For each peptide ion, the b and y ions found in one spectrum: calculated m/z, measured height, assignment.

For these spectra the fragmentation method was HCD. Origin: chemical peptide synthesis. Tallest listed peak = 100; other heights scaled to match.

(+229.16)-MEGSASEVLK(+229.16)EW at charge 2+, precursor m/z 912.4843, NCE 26
361.21 13 <b1>, 490.25 23 <b2>, 547.27 4 <b3>, 634.31 7 <b4>, 691.40 15 <y3>,
705.34 10 <b5>, 745.92 55 <b10^2>, 792.38 6 <b6>, 804.48 15 <y4>, 810.44 100 <b11^2>,
921.42 19 <b7>, 1020.49 16 <b8>, 1032.59 6 <y6>, 1119.62 11 <y7>, 1133.57 13 <b9>,
1190.66 7 <y8>, 1277.69 4 <y9>, 1334.72 22 <y10>, 1463.76 16 <y11>

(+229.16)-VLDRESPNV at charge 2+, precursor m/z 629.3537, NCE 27
118.09 2 <y1>, 232.13 7 <y2>, 329.18 79 <y3>, 329.24 61 <b1>, 357.23 17 <b4^2>,
416.21 19 <y4>, 421.75 42 <b5^2>, 442.32 12 <b2>, 465.27 58 <b6^2>, 557.35 100 <b3>,
570.81 92 <b8^2>, 701.36 65 <y6>, 713.45 5 <b4>, 816.38 9 <y7>, 842.49 5 <b5>,
929.47 31 <y8>

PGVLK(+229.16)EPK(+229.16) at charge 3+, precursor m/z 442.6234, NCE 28
155.08 55 <b2>, 237.17 5 <y2^2>, 254.15 34 <b3>, 362.75 17 <b5^2>, 367.23 4 <b4>,
376.28 18 <y1>, 427.27 10 <b6^2>, 473.33 100 <y2>, 480.32 51 <y4^2>, 536.86 61 <y5^2>,
586.39 23 <y6^2>, 602.37 14 <y3>, 614.91 73 <y7^2>, 853.53 2 <b6>

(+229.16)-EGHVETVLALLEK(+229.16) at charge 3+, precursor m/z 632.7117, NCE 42
277.15 58 <b3^2>, 326.68 38 <b4^2>, 359.21 4 <b1>, 376.28 58 <y1>, 391.21 85 <b5^2>,
416.23 15 <b2>, 441.73 98 <b6^2>, 491.26 23 <b7^2>, 505.32 75 <y2>, 547.81 8 <b8^2>,
553.29 100 <b3>, 583.32 2 <b9^2>, 618.40 58 <y3>, 652.36 19 <b4>, 731.49 31 <y4>,
781.40 15 <b5>, 802.52 29 <y5>, 882.45 8 <b6>, 915.61 10 <y6>, 981.52 6 <b7>,
1094.60 2 <b8>

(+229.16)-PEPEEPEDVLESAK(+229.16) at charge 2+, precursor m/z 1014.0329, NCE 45
327.22 5 <b1>, 376.28 63 <y1>, 447.31 22 <y2>, 456.27 100 <b2>, 534.34 36 <y3>,
553.32 9 <b3>, 663.39 19 <y4>, 682.36 38 <b4>, 776.47 13 <y5>, 811.40 30 <b5>,
875.54 9 <y6>, 908.46 3 <b6>, 990.57 4 <y7>, 1152.53 31 <b8>, 1216.66 8 <y9>

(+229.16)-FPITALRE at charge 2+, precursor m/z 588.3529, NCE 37
148.06 3 <y1>, 295.17 1 <y5^2>, 304.16 5 <y2>, 377.24 81 <b1>, 417.25 3 <y3>,
474.29 5 <b2>, 488.28 4 <y4>, 514.83 18 <b7^2>, 587.38 13 <b3>, 589.33 10 <y5>,
688.42 17 <b4>, 702.41 6 <y6>, 759.46 32 <b5>, 799.47 100 <y7>, 872.54 9 <b6>

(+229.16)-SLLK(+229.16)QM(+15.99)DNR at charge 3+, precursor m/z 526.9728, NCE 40
175.12 16 <y1>, 289.16 100 <y2>, 317.20 10 <b1>, 404.19 4 <y3>, 430.29 13 <b2>,
450.82 23 <b4^2>, 514.85 14 <b5^2>, 543.37 9 <b3>, 645.88 4 <b7^2>, 702.90 1 <b8^2>

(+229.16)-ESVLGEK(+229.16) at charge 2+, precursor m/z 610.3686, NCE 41
359.21 77 <b1>, 376.28 81 <y1>, 446.24 100 <b2>, 505.32 24 <y2>, 545.31 100 <b3>,
562.34 98 <y3>, 658.40 57 <b4>, 675.42 76 <y4>, 715.42 31 <b5>, 774.49 16 <y5>,
844.46 43 <b6>, 861.52 60 <y6>

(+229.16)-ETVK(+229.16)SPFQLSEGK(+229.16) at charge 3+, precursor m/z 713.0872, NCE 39
359.21 84 <b1>, 376.28 45 <y1>, 433.30 100 <y2>, 458.80 37 <b4^2>, 460.26 93 <b2>,
502.31 38 <b5^2>, 550.84 4 <b6^2>, 559.33 51 <b3>, 562.34 37 <y3>, 624.37 30 <b7^2>,
649.37 86 <y4>, 688.40 37 <b8^2>, 744.94 5 <b9^2>, 762.46 61 <y5>, 788.46 6 <b10^2>,
789.97 2 <y10^2>, 890.02 3 <y12^2>, 890.51 22 <y6>, 916.59 19 <b4>, 1003.62 13 <b5>,
1037.58 8 <y7>, 1134.64 25 <y8>, 1221.67 17 <y9>, 1375.80 6 <b8>